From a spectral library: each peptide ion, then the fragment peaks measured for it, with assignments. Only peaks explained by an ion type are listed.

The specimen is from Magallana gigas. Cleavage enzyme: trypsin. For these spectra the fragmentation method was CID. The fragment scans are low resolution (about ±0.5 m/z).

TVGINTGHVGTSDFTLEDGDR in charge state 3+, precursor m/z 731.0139
347.27	4	y3
462.35	4	y4
591.30	10	y5
592.32	3	y5 isotope
704.45	9	y6
805.51	5	y7
911.20	18	y17 2+
952.57	3	y8
987.33	18	y19-H2O 2+
996.30	100	y19 2+
Conf.: high

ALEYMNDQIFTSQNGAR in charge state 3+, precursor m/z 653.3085
417.40	42	y4
440.83	51	y8 2+
477.15	16	b4
545.39	31	y5
608.24	26	b5
618.87	18	y11 2+
632.46	76	y6
733.49	100	y7
822.94	53	y14 2+
828.38	23	b14 2+
880.56	55	y8
887.41	60	y15 2+
892.48	19	b16 2+
965.36	27	b8
1078.44	82	b9
Conf.: high

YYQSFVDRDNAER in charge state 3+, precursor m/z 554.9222
299.19	17	a2
327.11	8	b2
380.77	2	y6 2+
438.41	5	y7 2+
455.36	9	b3
456.37	2	b3 isotope
487.99	9	y8 2+
605.08	48	y10 2+
669.11	100	y11 2+
750.70	14	y12 2+
Conf.: high

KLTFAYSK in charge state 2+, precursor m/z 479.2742
225.17	6	b2-NH3
234.28	6	y2
242.19	7	b2
397.26	6	y3
470.22	100	parent-H2O 2+
615.37	12	y5
616.55	4	y5 isotope
716.42	84	y6
717.50	16	y6 isotope
724.46	6	b6
725.47	2	b6 isotope
829.46	93	y7
830.55	23	y7 isotope
Conf.: high

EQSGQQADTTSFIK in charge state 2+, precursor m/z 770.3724
494.41	32	y4
512.19	28	b5-H2O
595.30	18	y5
640.42	37	b6-H2O
641.80	44	y12 2+
696.36	38	y6
711.25	100	b7-H2O
712.42	20	b7-H2O isotope
811.38	81	y7
882.45	100	y8
992.40	20	y9-H2O
1010.42	88	y9
1195.49	17	y11
1282.64	31	y12
1375.65	24	b13-H2O
Conf.: high